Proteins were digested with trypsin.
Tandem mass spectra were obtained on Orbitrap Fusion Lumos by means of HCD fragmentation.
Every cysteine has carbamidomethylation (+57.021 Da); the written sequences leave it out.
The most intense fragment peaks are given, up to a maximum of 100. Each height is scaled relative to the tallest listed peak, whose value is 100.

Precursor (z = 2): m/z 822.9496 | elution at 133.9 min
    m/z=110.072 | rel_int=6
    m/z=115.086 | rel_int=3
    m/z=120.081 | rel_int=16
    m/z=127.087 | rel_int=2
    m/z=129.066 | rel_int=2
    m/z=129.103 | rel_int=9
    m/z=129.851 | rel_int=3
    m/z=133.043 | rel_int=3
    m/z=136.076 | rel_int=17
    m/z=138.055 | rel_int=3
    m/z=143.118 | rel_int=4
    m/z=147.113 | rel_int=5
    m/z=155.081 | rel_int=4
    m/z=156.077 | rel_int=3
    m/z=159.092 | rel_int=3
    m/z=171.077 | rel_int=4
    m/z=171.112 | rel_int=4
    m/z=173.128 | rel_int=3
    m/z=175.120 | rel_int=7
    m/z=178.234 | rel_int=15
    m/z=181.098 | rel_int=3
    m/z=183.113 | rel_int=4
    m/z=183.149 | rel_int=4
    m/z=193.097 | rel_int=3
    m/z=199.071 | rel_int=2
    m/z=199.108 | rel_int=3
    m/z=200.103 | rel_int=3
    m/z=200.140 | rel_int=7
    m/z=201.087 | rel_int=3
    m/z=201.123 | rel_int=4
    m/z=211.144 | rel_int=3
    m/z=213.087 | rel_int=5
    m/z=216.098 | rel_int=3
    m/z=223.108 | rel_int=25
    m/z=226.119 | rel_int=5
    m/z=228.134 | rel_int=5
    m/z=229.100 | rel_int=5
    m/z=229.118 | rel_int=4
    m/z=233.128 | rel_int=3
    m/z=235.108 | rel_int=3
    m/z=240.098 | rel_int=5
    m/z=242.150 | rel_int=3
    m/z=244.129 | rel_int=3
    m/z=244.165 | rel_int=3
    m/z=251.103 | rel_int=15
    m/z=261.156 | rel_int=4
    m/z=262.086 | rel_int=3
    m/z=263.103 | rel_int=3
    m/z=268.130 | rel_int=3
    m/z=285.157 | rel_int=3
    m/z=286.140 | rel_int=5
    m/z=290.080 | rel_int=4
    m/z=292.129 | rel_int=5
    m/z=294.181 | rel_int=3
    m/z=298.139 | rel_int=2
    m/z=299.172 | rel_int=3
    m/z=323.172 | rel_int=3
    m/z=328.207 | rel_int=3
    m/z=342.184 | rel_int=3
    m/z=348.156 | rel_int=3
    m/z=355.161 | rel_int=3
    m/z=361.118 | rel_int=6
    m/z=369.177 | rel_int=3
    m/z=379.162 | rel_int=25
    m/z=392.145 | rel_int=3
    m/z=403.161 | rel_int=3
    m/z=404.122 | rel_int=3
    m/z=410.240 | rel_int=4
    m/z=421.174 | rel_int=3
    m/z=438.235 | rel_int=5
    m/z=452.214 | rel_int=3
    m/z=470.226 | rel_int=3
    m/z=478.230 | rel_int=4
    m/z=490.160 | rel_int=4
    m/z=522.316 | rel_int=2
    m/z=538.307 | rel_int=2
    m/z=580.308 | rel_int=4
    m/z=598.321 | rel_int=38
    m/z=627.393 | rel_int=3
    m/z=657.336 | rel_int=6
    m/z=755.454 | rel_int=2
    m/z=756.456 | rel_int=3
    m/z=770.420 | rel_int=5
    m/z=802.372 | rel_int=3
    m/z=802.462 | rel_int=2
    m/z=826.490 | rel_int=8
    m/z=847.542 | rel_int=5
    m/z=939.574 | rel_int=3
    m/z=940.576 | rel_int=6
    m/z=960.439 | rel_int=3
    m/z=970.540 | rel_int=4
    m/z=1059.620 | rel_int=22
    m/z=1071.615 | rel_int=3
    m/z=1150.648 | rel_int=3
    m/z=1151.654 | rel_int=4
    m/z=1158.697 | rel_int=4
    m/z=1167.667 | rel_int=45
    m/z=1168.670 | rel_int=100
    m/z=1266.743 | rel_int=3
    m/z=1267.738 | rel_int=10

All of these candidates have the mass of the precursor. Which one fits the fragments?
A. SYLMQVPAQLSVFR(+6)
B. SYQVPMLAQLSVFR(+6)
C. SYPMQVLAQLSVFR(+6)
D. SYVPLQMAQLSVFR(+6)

Best fit: B
In terms of matched b and y ions, the counts are 6 for A, 10 for B, 7 for C and 5 for D.

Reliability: confident, 99%
Assigned peaks: 328.207 y(2); 627.393 y(5); 755.454 y(6); 826.490 y(7); 939.574 y(8); 1167.667 y(10); 1266.743 y(11); 251.103 b(2); 379.162 b(3); 478.230 b(4); 1150.648 y(10)-17; 223.108 a(2); 342.184 int PML; 120.081 Imm-F; 136.076 Imm-Y; 1151.654 y(10)-17 M+1